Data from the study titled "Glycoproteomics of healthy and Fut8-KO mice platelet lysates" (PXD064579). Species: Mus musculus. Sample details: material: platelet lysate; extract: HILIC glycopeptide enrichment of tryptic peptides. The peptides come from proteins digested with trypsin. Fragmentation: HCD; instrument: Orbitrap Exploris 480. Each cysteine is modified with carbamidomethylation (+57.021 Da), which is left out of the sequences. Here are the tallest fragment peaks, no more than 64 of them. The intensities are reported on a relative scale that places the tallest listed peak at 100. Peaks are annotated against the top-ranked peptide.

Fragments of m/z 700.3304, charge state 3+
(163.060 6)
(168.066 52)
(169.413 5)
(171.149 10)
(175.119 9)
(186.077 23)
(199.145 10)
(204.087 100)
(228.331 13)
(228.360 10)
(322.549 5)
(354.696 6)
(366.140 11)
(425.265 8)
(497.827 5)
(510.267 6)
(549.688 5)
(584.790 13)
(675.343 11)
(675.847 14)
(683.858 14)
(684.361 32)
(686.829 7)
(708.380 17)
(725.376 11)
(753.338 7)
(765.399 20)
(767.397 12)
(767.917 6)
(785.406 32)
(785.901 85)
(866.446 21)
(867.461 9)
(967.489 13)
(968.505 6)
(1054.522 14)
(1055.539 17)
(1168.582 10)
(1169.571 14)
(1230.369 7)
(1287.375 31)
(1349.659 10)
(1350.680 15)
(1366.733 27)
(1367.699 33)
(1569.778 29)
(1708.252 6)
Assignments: 175.119 y(1) +R | 425.265 y(3) +HL | 708.380 y(6) +PGE | 354.696 y(6)^2 | 765.399 y(7) +G | 866.446 y(8) +T | 967.489 y(9) +T | 1054.522 y(10) +S | 1168.582 y(11) +N | 584.790 y(11)^2 | 199.145 b(2) +VV | 171.149 a(2) | 168.066 HexNAc-2H2O oxonium | 186.077 HexNAc-H2O oxonium | 204.087 HexNAc oxonium | 366.140 HexHexNAc oxonium | 683.858 Y0^2 | 785.406 Y1^2 | 1366.733 Y0 | 1569.778 Y1 | 684.361 Y0^2 isotope | 785.901 Y1^2 isotope
Possible sequences:
- VVN[Glycan:HexNAc2Hex2]STTGPGEHLR via the M+2 peak: 90%
Molecular formula: C85H141N21O40
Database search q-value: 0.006
Taxon: Mus musculus
Neutral mass: 2097.969 Da (M+2 peak)